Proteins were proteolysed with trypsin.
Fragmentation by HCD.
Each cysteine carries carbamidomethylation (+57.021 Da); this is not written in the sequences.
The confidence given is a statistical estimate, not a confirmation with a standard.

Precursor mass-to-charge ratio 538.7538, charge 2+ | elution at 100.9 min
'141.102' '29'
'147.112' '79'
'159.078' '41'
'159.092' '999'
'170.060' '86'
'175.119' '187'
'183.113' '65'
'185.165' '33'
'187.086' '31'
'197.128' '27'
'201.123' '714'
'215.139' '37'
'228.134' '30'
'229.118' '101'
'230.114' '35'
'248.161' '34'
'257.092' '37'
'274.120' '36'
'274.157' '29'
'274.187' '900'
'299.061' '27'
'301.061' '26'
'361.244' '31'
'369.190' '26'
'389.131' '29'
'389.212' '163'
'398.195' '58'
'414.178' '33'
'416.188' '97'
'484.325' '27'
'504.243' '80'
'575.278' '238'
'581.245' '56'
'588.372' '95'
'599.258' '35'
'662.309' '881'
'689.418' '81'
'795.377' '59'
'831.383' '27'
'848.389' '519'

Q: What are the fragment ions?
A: int(SA) = 159.078, imm. W = 159.092, y1 = 175.119, a2 = 201.123, b2 = 229.118, int(WS) = 274.120, y2 = 274.187, int(SADD) = 389.131, y3 = 389.212, y7-17(2+) = 416.188, y4 = 504.243, y5 = 575.278, y6 = 662.309, y7 = 848.389

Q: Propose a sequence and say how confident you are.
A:
- DLWSADDVR | 99%
Likely co-fragmented peptide: EFHNALTLTGAVLTK (3+, m/z 538.97): y1 = 147.112, y2 = 248.161, y3 = 361.244, b3 = 414.178, y6 = 588.372, b5 = 599.258, y7 = 689.418